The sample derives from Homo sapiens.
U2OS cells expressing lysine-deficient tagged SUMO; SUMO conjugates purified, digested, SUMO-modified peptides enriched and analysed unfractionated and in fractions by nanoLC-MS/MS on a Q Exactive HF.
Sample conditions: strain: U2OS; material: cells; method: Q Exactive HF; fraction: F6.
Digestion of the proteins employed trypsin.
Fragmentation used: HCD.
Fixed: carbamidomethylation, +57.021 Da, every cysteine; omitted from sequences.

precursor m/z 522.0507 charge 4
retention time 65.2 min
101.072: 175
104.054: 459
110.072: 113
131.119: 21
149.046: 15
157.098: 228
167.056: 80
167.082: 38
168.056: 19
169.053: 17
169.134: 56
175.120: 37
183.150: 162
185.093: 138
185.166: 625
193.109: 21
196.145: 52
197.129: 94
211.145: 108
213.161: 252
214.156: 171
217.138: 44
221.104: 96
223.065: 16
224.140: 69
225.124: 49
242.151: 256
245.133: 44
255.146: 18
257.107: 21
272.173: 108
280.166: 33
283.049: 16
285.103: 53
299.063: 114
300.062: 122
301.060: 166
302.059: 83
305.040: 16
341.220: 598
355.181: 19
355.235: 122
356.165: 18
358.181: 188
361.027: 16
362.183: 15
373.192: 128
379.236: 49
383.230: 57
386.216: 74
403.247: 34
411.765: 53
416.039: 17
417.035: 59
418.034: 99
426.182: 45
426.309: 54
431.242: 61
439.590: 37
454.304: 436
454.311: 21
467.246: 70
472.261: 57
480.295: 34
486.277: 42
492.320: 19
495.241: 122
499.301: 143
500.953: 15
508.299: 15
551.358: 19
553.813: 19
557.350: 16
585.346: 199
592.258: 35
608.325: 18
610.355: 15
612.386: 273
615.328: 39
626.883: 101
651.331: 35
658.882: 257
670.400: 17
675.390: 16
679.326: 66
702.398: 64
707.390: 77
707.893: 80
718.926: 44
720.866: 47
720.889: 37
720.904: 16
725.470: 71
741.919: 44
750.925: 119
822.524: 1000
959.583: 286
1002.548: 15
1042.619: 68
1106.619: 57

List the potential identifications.
VIQLMPSPIM[Oxidation]HPLILNPR (prob. 99%)

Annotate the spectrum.
ion	m/z
y1	175.120
y2	272.173
y3	386.216
y4	499.301
y5	612.386
y6	725.470
y7	822.524
y7(2+)	411.765
y8	959.583
y8(2+)	480.295
y9	1106.619
y9(2+)	553.813
y10(2+)	610.355
y11(2+)	658.882
y11(3+)	439.590
y12(2+)	702.398
y13(2+)	750.925
y13(3+)	500.953
b2	213.161
b3	341.220
b4	454.304
b5	585.346
y2-NH3	255.146
y9-CH4SO	1042.619
y11-CH4SO(2+)	626.883
y12-CH4SO(2+)	670.400
y13-CH4SO(2+)	718.926
y13-H2O(2+)	741.919
a2	185.166
a4	426.309
a5	557.350
int(PS-CO)	157.098
int(PS-H2O)	167.082
int(PI-CO)	183.150
int(PS)	185.093
int(PI)	211.145
int(IQ-CO)	214.156
int(LM-CO)	217.138
int(IQ)	242.151
int(LM)	245.133
int(M[Oxidation]H-CO)	257.107
int(M[Oxidation]H)	285.103
int(IQL)	355.235
int(PIM[Oxidation])	358.181
int(QLM)	373.192
int(IQLM)	486.277
int(PIM[Oxidation]H)	495.241
int(PLILN)	551.358
int(PSPIM[Oxidation]H)	679.326
imm Q	101.072
imm M	104.054
imm H	110.072